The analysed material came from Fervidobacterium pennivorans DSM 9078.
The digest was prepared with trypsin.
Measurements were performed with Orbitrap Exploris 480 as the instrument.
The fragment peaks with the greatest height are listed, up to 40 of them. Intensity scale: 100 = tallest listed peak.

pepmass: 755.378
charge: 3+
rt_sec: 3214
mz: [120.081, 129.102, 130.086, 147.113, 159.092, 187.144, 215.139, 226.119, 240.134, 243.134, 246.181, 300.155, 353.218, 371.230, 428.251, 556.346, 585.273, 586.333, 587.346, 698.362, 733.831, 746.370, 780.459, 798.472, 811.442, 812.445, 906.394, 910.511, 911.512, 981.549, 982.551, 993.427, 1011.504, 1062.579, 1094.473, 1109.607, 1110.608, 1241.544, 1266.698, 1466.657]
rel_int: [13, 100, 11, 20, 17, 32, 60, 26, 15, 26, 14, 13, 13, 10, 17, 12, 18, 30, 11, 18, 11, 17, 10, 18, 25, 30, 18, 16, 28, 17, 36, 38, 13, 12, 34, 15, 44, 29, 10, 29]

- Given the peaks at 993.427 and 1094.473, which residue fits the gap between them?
  Measured gap 101.046 versus residue mass 101.048: a match to threonine (T).

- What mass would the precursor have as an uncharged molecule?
  With 1.00728 as the proton mass, (m/z − 1.00728) × 3 = 2263.112 Da.

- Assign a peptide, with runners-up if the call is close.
  LEKGEKLPQFTSC(cam)C(cam)PGWVK - very strong, 99%

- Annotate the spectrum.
  120.081 -> imm(F) | 129.102 -> y1-18 | 130.086 -> y1-17 | 147.113 -> y1 | 159.092 -> imm(W) | 215.139 -> a2 | 226.119 -> internal PQ | 243.134 -> b2 | 246.181 -> y2 | 353.218 -> b3-18 | 371.230 -> b3 | 428.251 -> b4 | 586.333 -> y5 | 733.831 -> y12(2+) | 746.370 -> y6 | 780.459 -> b7-18 | 798.472 -> b7 | 906.394 -> y7 | 993.427 -> y8 | 1011.504 -> y17(2+) | 1094.473 -> y9 | 1241.544 -> y10 | 1466.657 -> y12

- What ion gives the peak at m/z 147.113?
  m/z: 147.113 | Ion: y1 | Description: the last residue (K), charge 1+

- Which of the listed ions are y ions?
  y1, y2, y5, y6, y7, y8, y9, y10, y12 and y17.

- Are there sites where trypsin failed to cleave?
  2, C-terminal to K3 and K6.

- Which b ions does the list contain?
  b2, b3, b4 and b7.